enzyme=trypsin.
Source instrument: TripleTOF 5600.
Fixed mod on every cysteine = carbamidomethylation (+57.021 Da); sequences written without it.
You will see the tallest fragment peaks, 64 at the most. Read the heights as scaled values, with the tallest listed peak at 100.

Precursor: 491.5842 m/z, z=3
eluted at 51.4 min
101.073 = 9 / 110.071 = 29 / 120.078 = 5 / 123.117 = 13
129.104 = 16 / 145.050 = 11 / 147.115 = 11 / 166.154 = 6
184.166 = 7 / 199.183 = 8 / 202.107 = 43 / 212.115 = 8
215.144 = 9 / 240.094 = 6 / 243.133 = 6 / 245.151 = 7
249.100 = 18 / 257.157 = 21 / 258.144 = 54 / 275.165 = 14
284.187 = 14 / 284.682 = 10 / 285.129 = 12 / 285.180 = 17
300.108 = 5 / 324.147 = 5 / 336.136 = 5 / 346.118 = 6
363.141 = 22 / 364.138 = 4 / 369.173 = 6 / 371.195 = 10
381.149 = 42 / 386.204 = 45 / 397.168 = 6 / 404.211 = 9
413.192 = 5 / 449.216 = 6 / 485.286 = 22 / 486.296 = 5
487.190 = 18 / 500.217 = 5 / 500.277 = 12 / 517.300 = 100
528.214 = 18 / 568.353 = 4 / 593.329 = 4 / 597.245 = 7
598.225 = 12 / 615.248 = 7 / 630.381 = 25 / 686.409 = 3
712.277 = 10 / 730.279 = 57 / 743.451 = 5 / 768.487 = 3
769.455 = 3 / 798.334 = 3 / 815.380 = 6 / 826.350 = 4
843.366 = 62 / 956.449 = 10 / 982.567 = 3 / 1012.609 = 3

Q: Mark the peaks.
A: 147.115 (y1 +K), 404.211 (y3 +EQ), 517.300 (y4 +L), 630.381 (y5 +I), 743.451 (y6 +L), 381.149 (b3 +DQH), 528.214 (b4 +F), 615.248 (b5 +S), 730.279 (b6 +D), 843.366 (b7 +L), 956.449 (b8 +I), 129.104 (y1-H2O), 258.144 (y2-NH3), 386.204 (y3-H2O), 500.277 (y4-NH3), 363.141 (b3-H2O), 597.245 (b5-H2O), 598.225 (b5-NH3), 712.277 (b6-H2O), 826.350 (b7-NH3), 243.133 (int(LE)), 371.195 (int(LEQ)), 413.192 (int(QHF)), 487.190 (int(HFSD)), 110.071 (Imm-H), 120.078 (Imm-F)

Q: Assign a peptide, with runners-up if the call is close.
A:
- DQHFSDLILEQK (prob. 0.99)